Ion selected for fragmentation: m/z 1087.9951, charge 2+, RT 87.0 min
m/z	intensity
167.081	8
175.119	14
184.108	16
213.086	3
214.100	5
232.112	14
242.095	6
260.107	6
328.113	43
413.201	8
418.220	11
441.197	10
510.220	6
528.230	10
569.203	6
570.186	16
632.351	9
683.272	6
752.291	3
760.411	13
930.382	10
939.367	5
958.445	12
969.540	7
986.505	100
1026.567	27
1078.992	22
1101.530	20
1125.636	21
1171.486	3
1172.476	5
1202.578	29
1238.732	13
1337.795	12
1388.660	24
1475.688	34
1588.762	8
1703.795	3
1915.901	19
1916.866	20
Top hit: QMPDDLSWTDPEGATLGWR
Certainty: secure, 99%
Elemental formula: C95H139N25O32S; Monoisotopic mass: 2173.9739 Da; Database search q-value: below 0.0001; From protein: Histidinol dehydrogenase (hisD, A1B3F7); Residues whose order the peaks leave open: Q1-M2, P3-D4, P11-E12, G13-A14, T15-L16, G17-W18
Peaks accounted for:
y1 175.119
y3 418.220
y5 632.351
y7 760.411
y9 986.505
y10 1101.530
y11 1202.578
y12 1388.660
y13 1475.688
y14 1588.762
y15 1703.795
y17++ 958.445
b2 260.107
b2-H2O 242.095
b5-H2O 569.203
b5-NH3 570.186
b6-NH3 683.272
a2 232.112
parent-H2O++ 1078.992
internal-PD 213.086
internal-PDD 328.113
internal-PDDL 441.197
internal-PDDLS 528.230

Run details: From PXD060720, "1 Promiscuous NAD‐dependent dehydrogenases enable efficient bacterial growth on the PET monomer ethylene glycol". Taxonomy: Paracoccus denitrificans SD1. Proteolysis was carried out with trypsin. Instrument = Orbitrap Exploris 480; fragmentation = HCD.